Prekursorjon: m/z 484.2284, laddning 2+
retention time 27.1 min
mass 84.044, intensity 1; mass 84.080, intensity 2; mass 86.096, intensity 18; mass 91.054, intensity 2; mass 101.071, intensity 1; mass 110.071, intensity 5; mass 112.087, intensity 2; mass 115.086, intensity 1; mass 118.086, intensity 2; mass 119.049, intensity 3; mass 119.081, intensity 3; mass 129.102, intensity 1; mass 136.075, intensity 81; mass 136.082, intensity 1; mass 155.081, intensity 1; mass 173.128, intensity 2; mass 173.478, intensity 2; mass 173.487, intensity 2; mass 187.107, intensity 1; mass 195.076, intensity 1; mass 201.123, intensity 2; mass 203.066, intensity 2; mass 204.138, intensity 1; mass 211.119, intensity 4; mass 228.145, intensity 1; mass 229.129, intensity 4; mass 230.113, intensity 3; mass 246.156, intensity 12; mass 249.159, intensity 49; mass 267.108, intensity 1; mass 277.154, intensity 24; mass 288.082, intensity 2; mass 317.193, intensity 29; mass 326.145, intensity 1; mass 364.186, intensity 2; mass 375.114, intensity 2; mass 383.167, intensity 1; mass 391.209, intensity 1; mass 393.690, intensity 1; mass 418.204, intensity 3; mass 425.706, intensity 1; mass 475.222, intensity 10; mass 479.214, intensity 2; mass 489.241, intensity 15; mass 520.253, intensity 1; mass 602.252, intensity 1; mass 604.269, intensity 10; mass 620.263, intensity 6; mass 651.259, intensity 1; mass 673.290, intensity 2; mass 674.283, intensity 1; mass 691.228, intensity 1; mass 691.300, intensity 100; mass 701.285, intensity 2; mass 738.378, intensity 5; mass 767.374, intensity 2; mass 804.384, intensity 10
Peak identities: 246.156 -> y2 +RA | 317.193 -> y3 +A | 489.241 -> y5 +GD | 604.269 -> y6 +D | 691.300 -> y7 +S | 804.384 -> y8 +L | 277.154 -> b2 +YL | 364.186 -> b3 +S | 479.214 -> b4 +D | 651.259 -> b6 +GD | 228.145 -> y2-H2O | 229.129 -> y2-NH3 | 673.290 -> y7-H2O | 393.690 -> y8-H2O 2+ | 249.159 -> a2 | 475.222 -> precursor-H2O 2+ | 173.128 -> internal LS-CO | 201.123 -> internal LS | 203.066 -> internal SD | 288.082 -> internal DGD | 375.114 -> internal SDGD | 86.096 -> L/I immonium | 112.087 -> R-NH3 immonium | 136.075 -> Y immonium
Candidate peptides:
1) YLSDGDARA: 99%
Mods: none; Calculated monoisotopic mass: 966.4407 Da; Error: +1.6 ppm; Backbone bonds with an ion: 6 of 8; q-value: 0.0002; Protein match: ATPase WRNIP1 (WRNIP1, Q96S55); Species: Homo sapiens; Residues the ladder does not order: G5-D6, R8-A9

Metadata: The sample under study is from Homo sapiens. Sample details: run type: fraction series; strain: SK-N-MC expressing HLA-A*02:01; material: cells; health: Ewing sarcoma; treatment: interferon gamma; dose: 100 IU/mL; time: 24 h; extract: HLA class I peptides (bb7.2 immunoprecipitation); fraction: 9. Digestion: none; peptides measured without protease treatment. Instrument = Orbitrap Fusion; fragmentation = HCD.